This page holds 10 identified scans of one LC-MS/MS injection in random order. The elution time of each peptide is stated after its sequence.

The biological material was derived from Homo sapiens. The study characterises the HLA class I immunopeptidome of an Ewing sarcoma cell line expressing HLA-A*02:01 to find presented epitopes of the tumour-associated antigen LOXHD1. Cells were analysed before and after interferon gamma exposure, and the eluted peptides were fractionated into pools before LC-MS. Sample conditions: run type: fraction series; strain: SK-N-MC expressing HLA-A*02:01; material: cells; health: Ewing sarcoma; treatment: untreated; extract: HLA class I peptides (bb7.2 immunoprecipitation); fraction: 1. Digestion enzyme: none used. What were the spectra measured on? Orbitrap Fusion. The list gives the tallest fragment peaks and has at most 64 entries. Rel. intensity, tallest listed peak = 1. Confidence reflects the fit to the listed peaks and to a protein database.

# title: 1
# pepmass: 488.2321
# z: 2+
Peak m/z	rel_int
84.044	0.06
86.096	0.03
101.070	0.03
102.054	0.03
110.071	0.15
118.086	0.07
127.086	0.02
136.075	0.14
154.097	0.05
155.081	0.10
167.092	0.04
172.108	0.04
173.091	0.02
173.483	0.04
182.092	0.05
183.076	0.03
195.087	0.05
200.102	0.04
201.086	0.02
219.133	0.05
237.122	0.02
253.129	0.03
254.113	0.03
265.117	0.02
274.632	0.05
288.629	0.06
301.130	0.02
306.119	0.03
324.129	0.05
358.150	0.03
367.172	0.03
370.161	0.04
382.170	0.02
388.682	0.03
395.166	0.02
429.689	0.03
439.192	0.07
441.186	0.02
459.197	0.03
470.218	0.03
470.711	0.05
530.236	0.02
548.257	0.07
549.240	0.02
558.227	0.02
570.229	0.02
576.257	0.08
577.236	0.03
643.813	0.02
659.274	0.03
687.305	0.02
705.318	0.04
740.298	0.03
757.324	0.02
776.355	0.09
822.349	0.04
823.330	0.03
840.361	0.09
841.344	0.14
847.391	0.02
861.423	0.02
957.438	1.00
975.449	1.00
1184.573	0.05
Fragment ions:
975.449: precursor
110.071: H immonium
136.075: Y immonium
841.344: b8-17
840.361: b8-18
776.355: y7
118.086: y1
439.192: b5-18
84.044: E-18 immonium
288.629: b6-18^2+
219.133: y2
182.092: b2-18
324.129: EGH internal
370.161: b7-18^2+
172.108: a2
705.318: y6
200.102: b2
358.150: GHY internal
459.197: GHYT internal
183.076: b2-17
253.129: b3-18
102.054: E immonium
254.113: b3-17
101.070: a1
388.682: y7^2+
429.689: b8^2+
306.119: EGH-18 internal
577.236: b6-17
740.298: b7-17
382.170: b4-18
395.166: AEGH internal
757.324: b7
687.305: y6-18
847.391: y8
Leading candidate: QAAEGHYTV
Assignment confidence: near certain, 99%
RT: 28.2 min

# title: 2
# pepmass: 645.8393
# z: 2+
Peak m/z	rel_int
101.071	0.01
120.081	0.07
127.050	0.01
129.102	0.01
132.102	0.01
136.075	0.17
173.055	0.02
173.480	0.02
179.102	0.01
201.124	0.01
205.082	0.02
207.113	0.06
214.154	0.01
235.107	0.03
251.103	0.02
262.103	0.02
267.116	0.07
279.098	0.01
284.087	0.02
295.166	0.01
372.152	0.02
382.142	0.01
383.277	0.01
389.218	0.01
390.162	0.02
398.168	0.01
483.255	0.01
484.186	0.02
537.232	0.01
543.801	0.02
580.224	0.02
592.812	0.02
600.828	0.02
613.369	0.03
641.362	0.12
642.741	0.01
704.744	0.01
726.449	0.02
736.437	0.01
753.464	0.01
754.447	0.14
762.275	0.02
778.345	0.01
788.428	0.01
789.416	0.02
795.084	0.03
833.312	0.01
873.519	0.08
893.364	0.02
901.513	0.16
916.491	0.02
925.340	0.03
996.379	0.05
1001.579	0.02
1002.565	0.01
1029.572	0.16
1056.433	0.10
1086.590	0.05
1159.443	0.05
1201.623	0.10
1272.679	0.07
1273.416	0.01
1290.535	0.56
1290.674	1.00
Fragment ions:
1290.674: precursor
1029.572: b8
901.513: b7
754.447: b6
641.362: b5
1201.623: b10
873.519: a7
120.081: F immonium
1086.590: b9
613.369: a5
390.162: y4
726.449: a6
205.082: y2
262.103: y3
1001.579: a8
372.152: y4-18
543.801: b9^2+
383.277: b3
101.071: Q immonium
537.232: y5
389.218: LFQ internal
736.437: b6-18
Leading candidate: ILREELFQGDA
Assignment confidence: near certain, 99%
RT: 63.8 min

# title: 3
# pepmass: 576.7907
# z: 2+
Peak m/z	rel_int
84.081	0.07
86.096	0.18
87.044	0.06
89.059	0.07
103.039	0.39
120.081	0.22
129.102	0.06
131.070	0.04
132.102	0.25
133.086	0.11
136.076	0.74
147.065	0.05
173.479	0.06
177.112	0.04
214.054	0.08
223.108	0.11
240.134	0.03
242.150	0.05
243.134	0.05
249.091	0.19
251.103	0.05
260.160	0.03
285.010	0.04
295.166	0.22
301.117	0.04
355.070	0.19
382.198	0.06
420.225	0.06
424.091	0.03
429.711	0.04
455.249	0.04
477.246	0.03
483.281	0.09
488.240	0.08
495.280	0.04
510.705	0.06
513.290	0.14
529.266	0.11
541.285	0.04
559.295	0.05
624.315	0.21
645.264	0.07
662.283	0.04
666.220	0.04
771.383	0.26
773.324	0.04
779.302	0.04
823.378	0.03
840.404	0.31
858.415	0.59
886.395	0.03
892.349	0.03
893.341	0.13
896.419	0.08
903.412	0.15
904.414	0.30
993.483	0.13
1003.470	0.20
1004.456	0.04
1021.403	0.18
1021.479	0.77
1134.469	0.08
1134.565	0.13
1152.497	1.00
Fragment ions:
1021.479: b8
136.076: Y immonium
858.415: b7
840.404: b7-18
771.383: b6
132.102: y1
120.081: F immonium
295.166: y2
624.315: b5
1003.470: b8-18
86.096: L/I immonium
993.483: a8
529.266: y4
223.108: SY-28 internal
896.419: y7
84.081: K-17 immonium
382.198: y3
420.225: b3
251.103: SY internal
1004.456: b8-17
429.711: b7^2+
477.246: b4
240.134: b2-17
Leading candidate: KQYGFFSYL
Assignment confidence: near certain, 99%
RT: 88.8 min

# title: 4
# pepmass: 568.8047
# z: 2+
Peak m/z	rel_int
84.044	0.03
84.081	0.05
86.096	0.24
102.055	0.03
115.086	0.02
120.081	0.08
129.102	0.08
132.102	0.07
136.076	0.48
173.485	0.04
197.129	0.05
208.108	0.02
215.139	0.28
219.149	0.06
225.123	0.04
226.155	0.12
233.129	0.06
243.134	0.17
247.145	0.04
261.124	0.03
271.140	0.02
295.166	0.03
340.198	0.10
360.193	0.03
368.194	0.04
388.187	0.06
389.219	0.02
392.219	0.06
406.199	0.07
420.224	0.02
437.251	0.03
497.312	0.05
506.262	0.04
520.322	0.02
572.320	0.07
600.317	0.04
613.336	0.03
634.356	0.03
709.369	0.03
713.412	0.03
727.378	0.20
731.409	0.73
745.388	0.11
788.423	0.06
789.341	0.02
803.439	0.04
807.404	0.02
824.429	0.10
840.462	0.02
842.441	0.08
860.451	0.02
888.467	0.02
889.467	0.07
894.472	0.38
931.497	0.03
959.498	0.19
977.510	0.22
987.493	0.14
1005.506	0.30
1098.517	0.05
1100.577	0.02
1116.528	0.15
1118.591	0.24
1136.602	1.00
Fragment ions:
1136.602: precursor
731.409: y6
136.076: Y immonium
894.472: y7
1005.506: b8
215.139: a2
86.096: L/I immonium
977.510: a8
727.378: b6-18
243.134: b2
987.493: b8-18
226.155: PK internal
745.388: b6
824.429: b7-18
340.198: PKN internal
842.441: b7
406.199: b3
132.102: y1
233.129: YP-28 internal
392.219: y3
388.187: b3-18
84.081: K-17 immonium
506.262: y4
225.123: b2-18
600.317: PKNPY internal
261.124: YP internal
295.166: y2
613.336: b5-18
84.044: E-18 immonium
634.356: y5
102.055: a1
437.251: PKNP internal
389.219: YPK internal
Leading candidate: ELYPKNPYL
Assignment confidence: near certain, 99%
RT: 63.2 min

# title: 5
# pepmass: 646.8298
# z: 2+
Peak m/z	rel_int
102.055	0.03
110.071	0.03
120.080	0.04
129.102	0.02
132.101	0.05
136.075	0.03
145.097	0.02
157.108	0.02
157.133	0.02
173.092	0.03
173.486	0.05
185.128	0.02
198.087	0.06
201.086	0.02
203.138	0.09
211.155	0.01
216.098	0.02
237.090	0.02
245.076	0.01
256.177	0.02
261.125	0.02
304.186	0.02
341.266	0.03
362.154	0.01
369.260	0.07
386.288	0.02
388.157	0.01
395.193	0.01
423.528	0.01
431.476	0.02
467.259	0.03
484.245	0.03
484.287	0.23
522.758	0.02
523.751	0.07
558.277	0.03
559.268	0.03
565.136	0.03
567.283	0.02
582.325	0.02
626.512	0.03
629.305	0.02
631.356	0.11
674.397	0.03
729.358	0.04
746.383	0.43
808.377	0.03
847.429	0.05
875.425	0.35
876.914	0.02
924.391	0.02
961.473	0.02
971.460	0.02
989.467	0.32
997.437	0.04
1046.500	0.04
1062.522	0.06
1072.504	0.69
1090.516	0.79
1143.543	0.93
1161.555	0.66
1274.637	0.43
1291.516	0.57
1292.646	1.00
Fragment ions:
1292.646: precursor
1143.543: b10-18
1090.516: b9
1072.504: b9-18
1161.555: b10
746.383: b6
875.425: b7
989.467: b8
484.287: b4
631.356: b5
203.138: y2
369.260: b3
1062.522: a9
198.087: NT-18 internal
132.101: y1
847.429: a7
120.080: F immonium
729.358: b6-17
467.259: b4-17
341.266: a3
102.055: E immonium
173.092: TA internal
924.391: y8
256.177: b2
961.473: a8
971.460: b8-18
185.128: y2-18
304.186: y3
216.098: NT internal
145.097: TA-28 internal
245.076: DE internal
Leading candidate: RVIDFDENTAL
Assignment confidence: near certain, 99%
RT: 68.3 min

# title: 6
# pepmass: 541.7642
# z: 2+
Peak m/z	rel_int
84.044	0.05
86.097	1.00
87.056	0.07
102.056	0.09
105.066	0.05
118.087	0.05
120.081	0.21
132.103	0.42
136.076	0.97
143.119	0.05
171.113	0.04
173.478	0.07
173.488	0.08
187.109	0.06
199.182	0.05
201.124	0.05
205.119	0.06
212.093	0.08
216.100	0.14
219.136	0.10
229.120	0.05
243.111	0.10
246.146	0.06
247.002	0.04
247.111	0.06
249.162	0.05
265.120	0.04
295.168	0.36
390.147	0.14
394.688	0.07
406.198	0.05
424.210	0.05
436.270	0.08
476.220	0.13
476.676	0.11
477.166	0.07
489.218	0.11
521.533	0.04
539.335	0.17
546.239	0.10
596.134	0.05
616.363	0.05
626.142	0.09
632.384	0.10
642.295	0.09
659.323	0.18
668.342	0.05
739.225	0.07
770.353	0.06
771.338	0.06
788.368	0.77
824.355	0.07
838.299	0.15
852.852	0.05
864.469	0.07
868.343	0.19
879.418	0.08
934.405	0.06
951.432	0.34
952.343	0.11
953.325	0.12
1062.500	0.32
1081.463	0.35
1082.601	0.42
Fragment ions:
86.097: L/I immonium
136.076: Y immonium
788.368: b7
132.103: y1
295.168: y2
951.432: b8
659.323: b6
390.147: b3
489.218: b4
546.239: b5
243.111: b2
102.056: E immonium
642.295: b6-17
87.056: a1
247.111: M[Oxidation]V internal
934.405: b8-17
770.353: b7-18
771.338: b7-17
84.044: E-18 immonium
406.198: y3-18
424.210: y3
143.119: GI-28 internal
171.113: GI internal
Leading candidate: NQM[Oxidation]VGIEYI
Assignment confidence: near certain, 99%
RT: 75.1 min

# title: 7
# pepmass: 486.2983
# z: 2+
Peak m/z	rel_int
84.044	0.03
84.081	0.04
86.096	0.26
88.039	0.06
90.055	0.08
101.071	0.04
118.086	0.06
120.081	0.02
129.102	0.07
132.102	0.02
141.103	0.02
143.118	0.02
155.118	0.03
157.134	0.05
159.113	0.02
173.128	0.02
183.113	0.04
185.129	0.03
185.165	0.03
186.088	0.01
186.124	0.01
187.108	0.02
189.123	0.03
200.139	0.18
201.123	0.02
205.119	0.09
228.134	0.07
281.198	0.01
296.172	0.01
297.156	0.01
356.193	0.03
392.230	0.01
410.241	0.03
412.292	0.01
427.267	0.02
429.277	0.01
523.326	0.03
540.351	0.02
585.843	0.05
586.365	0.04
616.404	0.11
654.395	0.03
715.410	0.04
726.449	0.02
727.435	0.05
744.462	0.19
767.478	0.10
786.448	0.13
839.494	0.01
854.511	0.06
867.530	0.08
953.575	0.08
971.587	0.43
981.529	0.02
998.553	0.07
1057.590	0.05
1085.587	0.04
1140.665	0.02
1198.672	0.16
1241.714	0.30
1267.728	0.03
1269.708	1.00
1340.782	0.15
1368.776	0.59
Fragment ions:
971.587: precursor
86.096: L/I immonium
744.462: y7
200.139: a2
616.404: y6
767.478: b7
205.119: y2
228.134: b2
854.511: b8
118.086: y1
727.435: y7-17
84.081: K-17 immonium
101.071: Q immonium
356.193: b3
654.395: b6
84.044: Q-17 immonium
726.449: y7-18
427.267: LQGK internal
187.108: y2-18
412.292: GKIL internal
429.277: y8^2+
Leading candidate: NLQGKILSV
Assignment confidence: near certain, 99%
RT: 57.9 min

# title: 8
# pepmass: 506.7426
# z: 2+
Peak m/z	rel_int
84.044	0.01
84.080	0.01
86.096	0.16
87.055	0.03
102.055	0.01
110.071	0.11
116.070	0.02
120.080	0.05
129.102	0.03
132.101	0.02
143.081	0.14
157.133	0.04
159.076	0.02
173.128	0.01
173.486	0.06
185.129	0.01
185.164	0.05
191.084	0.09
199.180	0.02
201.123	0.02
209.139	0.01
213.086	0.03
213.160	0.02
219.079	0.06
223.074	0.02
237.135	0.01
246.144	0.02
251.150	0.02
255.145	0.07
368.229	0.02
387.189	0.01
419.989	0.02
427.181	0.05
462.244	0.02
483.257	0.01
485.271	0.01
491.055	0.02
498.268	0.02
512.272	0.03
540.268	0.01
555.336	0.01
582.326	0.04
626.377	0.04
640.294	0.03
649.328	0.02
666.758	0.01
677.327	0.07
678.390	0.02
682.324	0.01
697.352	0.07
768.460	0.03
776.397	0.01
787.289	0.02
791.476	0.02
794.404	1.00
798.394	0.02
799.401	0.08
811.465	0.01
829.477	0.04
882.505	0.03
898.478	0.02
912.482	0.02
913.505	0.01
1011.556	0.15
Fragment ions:
794.404: y7
86.096: L/I immonium
110.071: H immonium
191.084: a2
677.327: PDVDLH internal
697.352: y6
255.145: y2
219.079: b2
427.181: PDVD internal
582.326: y5
213.086: PD internal
368.229: y3
251.150: LH internal
483.257: y4
540.268: PDVDL internal
776.397: y7-18
237.135: y2-18
Leading candidate: SMPDVDLHV
Assignment confidence: near certain, 99%
RT: 65.2 min

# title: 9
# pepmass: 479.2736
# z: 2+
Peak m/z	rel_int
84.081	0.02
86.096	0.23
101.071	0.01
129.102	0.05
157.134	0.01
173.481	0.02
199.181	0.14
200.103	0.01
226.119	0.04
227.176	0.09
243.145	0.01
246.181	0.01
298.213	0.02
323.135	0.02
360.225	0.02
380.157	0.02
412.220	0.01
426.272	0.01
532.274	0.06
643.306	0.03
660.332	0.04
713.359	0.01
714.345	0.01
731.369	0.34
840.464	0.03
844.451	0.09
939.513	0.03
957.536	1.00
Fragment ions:
957.536: precursor
731.369: y7
86.096: L/I immonium
199.181: a2
227.176: b2
844.451: y8
532.274: y5
660.332: y6
840.464: b8
643.306: y6-17
84.081: K-17 immonium
360.225: y3
298.213: b3
200.103: AQ internal
714.345: y7-17
246.181: y2
101.071: Q immonium
243.145: NK internal
713.359: y7-18
426.272: b4
412.220: b8-17^2+
Leading candidate: ILAQGDNKV
Assignment confidence: near certain, 99%
RT: 30.4 min

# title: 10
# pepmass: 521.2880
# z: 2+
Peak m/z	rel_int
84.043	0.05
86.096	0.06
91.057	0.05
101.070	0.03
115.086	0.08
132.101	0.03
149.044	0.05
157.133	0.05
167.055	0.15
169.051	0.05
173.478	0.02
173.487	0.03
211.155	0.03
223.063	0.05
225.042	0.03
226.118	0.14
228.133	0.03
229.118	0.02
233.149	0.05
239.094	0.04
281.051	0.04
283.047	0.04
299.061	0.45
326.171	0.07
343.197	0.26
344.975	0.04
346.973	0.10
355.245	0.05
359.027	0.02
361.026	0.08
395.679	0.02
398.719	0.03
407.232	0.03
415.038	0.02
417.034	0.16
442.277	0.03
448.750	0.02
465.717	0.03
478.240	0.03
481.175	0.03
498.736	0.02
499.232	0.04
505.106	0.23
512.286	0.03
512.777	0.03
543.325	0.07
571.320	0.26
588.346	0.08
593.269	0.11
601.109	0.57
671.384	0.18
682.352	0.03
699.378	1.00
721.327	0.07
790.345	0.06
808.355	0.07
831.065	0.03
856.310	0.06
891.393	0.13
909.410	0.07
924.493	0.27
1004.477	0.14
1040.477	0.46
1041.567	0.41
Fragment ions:
699.378: b6
1041.567: precursor
924.493: b8
571.320: b5
343.197: y3
671.384: a6
326.171: y3-17
543.325: a5
84.043: E-18 immonium
355.245: b3
398.719: b7^2+
228.133: y2-18
512.777: precursor-17^2+
442.277: b4
682.352: b6-17
101.070: Q immonium
512.286: precursor-18^2+
229.118: y2-17
Leading candidate: RVVSEQPQV
Assignment confidence: near certain, 99%
RT: 32.6 min